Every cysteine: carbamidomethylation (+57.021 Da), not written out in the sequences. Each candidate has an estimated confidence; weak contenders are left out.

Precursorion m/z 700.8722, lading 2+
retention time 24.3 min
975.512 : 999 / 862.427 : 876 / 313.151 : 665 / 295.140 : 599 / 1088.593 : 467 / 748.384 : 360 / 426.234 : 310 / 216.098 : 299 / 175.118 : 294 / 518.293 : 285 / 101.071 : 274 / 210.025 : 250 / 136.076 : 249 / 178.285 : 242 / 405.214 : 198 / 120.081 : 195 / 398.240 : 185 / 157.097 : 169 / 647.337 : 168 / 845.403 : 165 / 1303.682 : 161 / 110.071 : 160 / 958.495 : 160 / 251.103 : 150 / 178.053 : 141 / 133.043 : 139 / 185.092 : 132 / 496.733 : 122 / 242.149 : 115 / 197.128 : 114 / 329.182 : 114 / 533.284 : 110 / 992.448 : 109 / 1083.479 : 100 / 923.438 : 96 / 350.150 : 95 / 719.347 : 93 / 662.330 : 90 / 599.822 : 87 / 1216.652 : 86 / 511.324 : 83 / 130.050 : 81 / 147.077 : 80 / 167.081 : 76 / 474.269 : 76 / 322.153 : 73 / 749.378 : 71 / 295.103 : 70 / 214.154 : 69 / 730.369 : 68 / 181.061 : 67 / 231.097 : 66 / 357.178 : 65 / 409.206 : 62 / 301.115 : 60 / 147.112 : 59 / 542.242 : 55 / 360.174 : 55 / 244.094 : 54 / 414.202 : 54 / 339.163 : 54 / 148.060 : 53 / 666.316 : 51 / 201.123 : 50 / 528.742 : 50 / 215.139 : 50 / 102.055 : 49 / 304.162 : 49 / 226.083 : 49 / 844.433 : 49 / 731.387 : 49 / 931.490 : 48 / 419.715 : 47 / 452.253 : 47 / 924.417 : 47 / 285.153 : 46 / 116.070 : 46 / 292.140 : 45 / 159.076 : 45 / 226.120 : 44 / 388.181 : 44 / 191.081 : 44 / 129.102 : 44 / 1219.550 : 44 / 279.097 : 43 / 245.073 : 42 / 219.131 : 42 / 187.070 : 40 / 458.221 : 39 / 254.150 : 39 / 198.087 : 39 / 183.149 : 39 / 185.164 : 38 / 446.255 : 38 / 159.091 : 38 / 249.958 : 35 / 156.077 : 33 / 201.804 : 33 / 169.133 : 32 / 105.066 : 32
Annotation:
| m/z | ion |
|---|---|
| 175.118 | y1 +R |
| 304.162 | y2 +E |
| 518.293 | y4 +LT |
| 647.337 | y5 +E |
| 748.384 | y6 +T |
| 862.427 | y7 +N |
| 975.512 | y8 +L |
| 1088.593 | y9 +L |
| 1216.652 | y10 +Q |
| 1303.682 | y11 +S |
| 185.092 | b2 +PS |
| 313.151 | b3 +Q |
| 426.234 | b4 +L |
| 388.181 | y3-NH3 |
| 730.369 | y6-H2O |
| 845.403 | y7-NH3 |
| 599.822 | y10-H2O(2+) |
| 167.081 | b2-H2O |
| 295.140 | b3-H2O |
| 409.206 | b4-NH3 |
| 157.097 | a2 |
| 285.153 | a3 |
| 398.240 | a4 |
| 197.128 | internal-LT-H2O |
| 198.087 | internal-SQ-H2O |
| 214.154 | internal-QL-CO |
| 215.139 | internal-LT |
| 216.098 | internal-SQ |
| 231.097 | internal-TE |
| 242.149 | internal-QL |
| 329.182 | internal-SQL |
| 458.221 | internal-LNTE |
| 101.071 | Q immonium |
| 102.055 | E immonium |
Proposed sequence: PSQLLNTELTER
Estimated confidence: secure
Molecular formula: C59H101N17O22
Theoretical neutral mass: 1399.7307 Da
Cleavages seen: 10 of 11
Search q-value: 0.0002
Species: Homo sapiens
Peptide ends: one end was not made by the enzyme
Residues whose order the peaks leave open: L9-T10

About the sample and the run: Sampled organism(s): Homo sapiens. Conditioned media from leader and follower cultures; label-free LC-MS/MS proteomics on Orbitrap Fusion Lumos, searched against human UniProtKB/Swiss-Prot. Conditions of this sample: material: conditioned medium; strain: follower subpopulation. The proteins were cleaved with trypsin. Spectra were acquired by HCD fragmentation; the instrument was Thermo Orbitrap Fusion Lumos Tribrid.